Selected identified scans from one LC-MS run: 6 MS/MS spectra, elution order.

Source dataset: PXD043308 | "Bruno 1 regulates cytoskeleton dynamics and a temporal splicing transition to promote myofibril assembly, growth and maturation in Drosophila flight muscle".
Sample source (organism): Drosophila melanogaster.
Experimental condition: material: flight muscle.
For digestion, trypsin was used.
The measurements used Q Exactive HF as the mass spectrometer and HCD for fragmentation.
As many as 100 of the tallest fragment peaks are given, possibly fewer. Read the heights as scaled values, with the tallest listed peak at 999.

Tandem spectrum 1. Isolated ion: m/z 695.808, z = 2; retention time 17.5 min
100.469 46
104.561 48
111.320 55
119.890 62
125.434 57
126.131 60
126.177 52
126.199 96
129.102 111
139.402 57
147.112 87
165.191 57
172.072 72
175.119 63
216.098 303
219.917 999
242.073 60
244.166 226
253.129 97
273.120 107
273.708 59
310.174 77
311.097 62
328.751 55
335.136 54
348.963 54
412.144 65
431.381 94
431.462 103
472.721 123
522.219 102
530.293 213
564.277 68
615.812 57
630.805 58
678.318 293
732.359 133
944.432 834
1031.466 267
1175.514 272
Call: TNGSSPDSDGTQPK - confident
Mods: none
Monoisotopic mass: 1389.6008 Da
Protein match: GTP cyclohydrolase 1 (Pu, P48596)
Position in protein: 93-106
Protein's organism: Drosophila melanogaster
Observed mass: 1389.601 Da
Residues whose order the peaks leave open: T1-N2, P6-D7, S8-D9, G10-Q12
Ion assignments: 129.10: y1-H2O; 147.11: y1; 172.07: internal-NG; 216.10: b2; 244.17: y2; 273.12: b3; 472.72: y9²⁺; 530.29: y5; 732.36: y7; 944.43: y9; 1031.47: y10; 1175.51: y12

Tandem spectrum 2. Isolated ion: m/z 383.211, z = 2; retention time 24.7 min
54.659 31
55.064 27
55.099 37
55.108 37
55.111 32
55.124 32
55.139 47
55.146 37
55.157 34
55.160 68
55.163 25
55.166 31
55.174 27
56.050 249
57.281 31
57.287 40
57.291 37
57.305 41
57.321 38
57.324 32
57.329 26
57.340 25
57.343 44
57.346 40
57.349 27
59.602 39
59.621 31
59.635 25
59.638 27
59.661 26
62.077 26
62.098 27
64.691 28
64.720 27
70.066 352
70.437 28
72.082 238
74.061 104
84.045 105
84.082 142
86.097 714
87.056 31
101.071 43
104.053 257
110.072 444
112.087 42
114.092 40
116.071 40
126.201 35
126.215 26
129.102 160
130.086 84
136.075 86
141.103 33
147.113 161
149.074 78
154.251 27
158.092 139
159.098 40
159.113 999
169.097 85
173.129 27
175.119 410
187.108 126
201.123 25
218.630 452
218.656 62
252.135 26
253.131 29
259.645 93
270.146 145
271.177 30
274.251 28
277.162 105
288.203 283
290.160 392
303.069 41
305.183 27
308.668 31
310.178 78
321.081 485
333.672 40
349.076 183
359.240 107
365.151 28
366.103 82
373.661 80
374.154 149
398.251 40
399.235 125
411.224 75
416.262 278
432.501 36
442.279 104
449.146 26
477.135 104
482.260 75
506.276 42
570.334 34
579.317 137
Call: SVPATYK - confident
Mods: none
Monoisotopic mass: 764.4069 Da
Observed mass: 764.407 Da
Residues whose order the peaks leave open: S1-V2
Ion assignments: 70.07: Imm-P; 72.08: Imm-V; 74.06: Imm-T; 84.08: Imm-K-NH3; 129.10: y1-H2O; 130.09: y1-NH3; 136.08: Imm-Y; 147.11: y1; 159.11: a2; 169.10: b2-H2O; 187.11: b2; 252.14: internal-PAT-H2O; 270.15: internal-PAT; 290.16: y5²⁺; 310.18: y2; 411.22: y3; 482.26: y4; 579.32: y5

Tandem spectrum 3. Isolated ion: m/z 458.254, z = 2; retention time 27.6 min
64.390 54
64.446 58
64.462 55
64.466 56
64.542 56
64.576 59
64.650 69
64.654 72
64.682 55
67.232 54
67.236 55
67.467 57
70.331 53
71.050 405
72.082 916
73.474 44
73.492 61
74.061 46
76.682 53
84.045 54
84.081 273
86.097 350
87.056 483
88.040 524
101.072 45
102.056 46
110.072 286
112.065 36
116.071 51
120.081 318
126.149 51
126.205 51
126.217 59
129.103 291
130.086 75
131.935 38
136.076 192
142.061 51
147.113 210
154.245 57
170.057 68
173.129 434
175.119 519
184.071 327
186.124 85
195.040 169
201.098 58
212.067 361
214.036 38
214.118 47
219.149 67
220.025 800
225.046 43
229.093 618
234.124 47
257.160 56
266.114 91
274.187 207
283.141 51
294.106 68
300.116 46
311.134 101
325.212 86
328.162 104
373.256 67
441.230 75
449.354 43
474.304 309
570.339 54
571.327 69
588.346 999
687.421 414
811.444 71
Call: NNVNTVVR - confident
Mods: none
Monoisotopic mass: 914.4934 Da
Protein match: PRL-1 phosphatase (PRL-1, O61722)
Position in protein: 45-52
Protein's organism: Drosophila melanogaster
Observed mass: 914.493 Da
Residues whose order the peaks leave open: none
Ion assignments: 72.08: Imm-V; 74.06: Imm-T; 87.06: a1; 175.12: y1; 186.12: internal-NV-CO; 201.10: a2; 212.07: b2-NH3; 214.12: internal-NV; 229.09: b2; 257.16: y2-NH3; 274.19: y2; 311.13: b3-NH3; 328.16: b3; 373.26: y3; 474.30: y4; 570.34: y5-H2O; 588.35: y5; 687.42: y6

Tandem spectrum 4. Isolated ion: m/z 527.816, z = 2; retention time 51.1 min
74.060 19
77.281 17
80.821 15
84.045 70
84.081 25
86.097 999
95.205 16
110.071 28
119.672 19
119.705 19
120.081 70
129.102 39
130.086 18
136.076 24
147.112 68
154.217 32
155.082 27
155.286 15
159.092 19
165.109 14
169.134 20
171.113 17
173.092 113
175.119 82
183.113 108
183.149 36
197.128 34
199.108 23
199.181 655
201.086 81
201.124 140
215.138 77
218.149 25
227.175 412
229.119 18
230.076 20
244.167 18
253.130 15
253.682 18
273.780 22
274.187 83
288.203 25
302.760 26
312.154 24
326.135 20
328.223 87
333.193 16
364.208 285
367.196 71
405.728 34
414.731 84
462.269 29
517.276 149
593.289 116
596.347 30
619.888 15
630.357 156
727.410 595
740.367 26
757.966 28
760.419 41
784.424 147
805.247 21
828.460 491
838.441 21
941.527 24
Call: IITPLNEVR - confident
Mods: none
Monoisotopic mass: 1053.6182 Da
Protein match: Bent, isoform F (bt, D1YSG0)
Position in protein: 5867-5875
Protein's organism: Drosophila melanogaster
Observed mass: 1053.617 Da
Residues whose order the peaks leave open: N6-E7
Ion assignments: 74.06: Imm-T; 84.05: Imm-E-H2O; 86.10: Imm-L/I; 171.11: internal-TP-CO; 175.12: y1; 197.13: internal-IT-H2O; 199.11: internal-TP; 199.18: a2; 201.12: internal-EV-CO; 215.14: internal-IT; 227.18: b2; 229.12: internal-EV; 274.19: y2; 328.22: b3; 364.21: y6²⁺; 405.73: y7-H2O²⁺; 414.73: y7²⁺; 462.27: y8-H2O²⁺; 517.28: y4; 630.36: y5; 727.41: y6; 828.46: y7

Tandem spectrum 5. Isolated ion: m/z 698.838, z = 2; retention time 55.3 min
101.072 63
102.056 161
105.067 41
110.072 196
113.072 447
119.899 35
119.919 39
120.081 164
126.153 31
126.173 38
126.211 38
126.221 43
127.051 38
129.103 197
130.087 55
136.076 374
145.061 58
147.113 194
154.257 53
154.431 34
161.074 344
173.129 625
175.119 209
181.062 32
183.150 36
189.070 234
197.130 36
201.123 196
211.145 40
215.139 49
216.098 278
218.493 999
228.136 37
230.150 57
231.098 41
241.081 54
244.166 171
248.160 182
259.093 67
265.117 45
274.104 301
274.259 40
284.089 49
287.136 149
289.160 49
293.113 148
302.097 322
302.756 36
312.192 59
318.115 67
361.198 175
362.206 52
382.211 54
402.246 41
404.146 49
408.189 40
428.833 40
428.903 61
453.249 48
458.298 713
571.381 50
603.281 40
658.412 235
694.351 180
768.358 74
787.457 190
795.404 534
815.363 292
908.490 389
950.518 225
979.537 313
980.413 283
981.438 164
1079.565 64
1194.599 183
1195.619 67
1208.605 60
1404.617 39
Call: GMEEYESLPLTK - confident
Mods: none
Monoisotopic mass: 1395.6592 Da
Observed mass: 1395.661 Da
Residues whose order the peaks leave open: G1-M2, P9-L10
Ion assignments: 102.06: Imm-E; 129.10: y1-H2O; 130.09: y1-NH3; 136.08: Imm-Y; 147.11: y1; 161.07: a2; 189.07: b2; 230.15: y2-H2O; 248.16: y2; 312.19: internal-PLT; 318.12: b3; 458.30: y4; 571.38: y5; 658.41: y6; 787.46: y7; 950.52: y8; 1079.57: y9; 1208.61: y10

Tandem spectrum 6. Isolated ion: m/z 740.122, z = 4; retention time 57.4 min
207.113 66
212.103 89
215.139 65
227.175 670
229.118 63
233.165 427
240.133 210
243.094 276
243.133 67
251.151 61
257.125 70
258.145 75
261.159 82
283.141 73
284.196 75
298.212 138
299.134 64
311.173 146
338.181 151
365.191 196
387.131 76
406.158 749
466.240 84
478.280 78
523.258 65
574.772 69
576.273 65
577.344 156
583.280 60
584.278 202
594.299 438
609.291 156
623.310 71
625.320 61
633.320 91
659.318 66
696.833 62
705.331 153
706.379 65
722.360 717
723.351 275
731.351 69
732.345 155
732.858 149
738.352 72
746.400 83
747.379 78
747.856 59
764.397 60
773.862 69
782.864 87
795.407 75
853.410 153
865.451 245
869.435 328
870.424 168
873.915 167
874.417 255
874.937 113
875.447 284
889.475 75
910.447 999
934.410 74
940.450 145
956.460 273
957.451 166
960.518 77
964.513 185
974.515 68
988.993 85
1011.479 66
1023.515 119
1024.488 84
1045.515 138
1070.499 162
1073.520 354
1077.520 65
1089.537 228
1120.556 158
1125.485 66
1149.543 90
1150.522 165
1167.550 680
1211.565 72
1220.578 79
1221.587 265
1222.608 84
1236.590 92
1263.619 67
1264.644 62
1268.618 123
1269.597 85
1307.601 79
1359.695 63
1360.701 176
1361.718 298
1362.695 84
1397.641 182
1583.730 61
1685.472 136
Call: LIAPAAAESHLYHSVETPNSFQQQYR - confident
Mods: none
Monoisotopic mass: 2956.4468 Da
Observed mass: 2956.459 Da
Residues whose order the peaks leave open: P4-H13, S14-V15, Y25-R26
Ion assignments: 227.18: b2; 240.13: internal-APA; 298.21: b3; 299.13: internal-PNS; 311.17: internal-APAA; 338.18: y2; 466.24: y3; 584.28: y9²⁺; 594.30: y4; 705.33: y5-NH3; 722.36: y5; 869.44: y6; 956.46: y7; 1070.50: y8; 1149.54: y9-H2O; 1150.52: y9-NH3; 1167.55: y9; 1268.62: y10; 1397.64: y11; 1583.73: y13